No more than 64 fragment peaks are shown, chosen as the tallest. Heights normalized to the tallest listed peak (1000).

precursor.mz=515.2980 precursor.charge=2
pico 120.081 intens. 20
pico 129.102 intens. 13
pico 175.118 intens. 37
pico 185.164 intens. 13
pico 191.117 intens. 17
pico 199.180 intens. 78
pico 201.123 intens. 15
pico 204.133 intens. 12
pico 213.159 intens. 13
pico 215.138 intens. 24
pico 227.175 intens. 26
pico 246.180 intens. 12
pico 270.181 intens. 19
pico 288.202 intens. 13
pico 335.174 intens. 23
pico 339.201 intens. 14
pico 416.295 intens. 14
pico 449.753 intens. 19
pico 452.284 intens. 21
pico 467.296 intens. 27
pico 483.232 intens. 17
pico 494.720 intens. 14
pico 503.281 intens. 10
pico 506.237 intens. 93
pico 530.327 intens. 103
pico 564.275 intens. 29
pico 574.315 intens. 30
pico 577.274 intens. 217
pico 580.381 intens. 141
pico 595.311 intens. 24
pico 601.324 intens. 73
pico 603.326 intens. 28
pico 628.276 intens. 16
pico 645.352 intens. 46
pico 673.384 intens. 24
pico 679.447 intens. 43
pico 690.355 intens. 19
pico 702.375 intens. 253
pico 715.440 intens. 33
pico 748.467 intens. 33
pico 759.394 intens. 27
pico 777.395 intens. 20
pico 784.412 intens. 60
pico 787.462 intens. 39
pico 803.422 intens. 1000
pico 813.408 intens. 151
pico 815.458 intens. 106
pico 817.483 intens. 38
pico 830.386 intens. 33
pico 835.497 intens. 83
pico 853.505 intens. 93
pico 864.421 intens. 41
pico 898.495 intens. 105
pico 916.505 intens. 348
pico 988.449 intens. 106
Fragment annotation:
y1 +R 175.118
y2 +L 288.202
y4 +EL 530.327
y5 +D 645.352
y6 +G 702.375
y7 +T 803.422
y8 +L 916.505
b2 +IL 227.175
y8-H2O 898.495
y8-H2O++ 449.753
a2 199.180
int LT 215.138
Proposed peptide: ILTGDELLR
Confidence: high, 99%
Competing matches: none
Mods: none | Molecular formula: C45H80N12O15 | Theoretical neutral mass: 1028.5866 Da | Error: -5.0 ppm | Intensity explained: 52% | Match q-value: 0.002 | From protein: Cytosol aminopeptidase domain-containing protein (PPAR00522_LOCUS12525, A0A7S0V3D5) | Location: 341-349

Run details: Source organism: Polytomella sp. SAG 198.80. Sample conditions: strain: SAG 198.80; material: cells; medium: HBP medium with butyrate (1 gC/L); time: exponential growth phase. Cleavage enzyme: trypsin. Instrument = Q Exactive HF.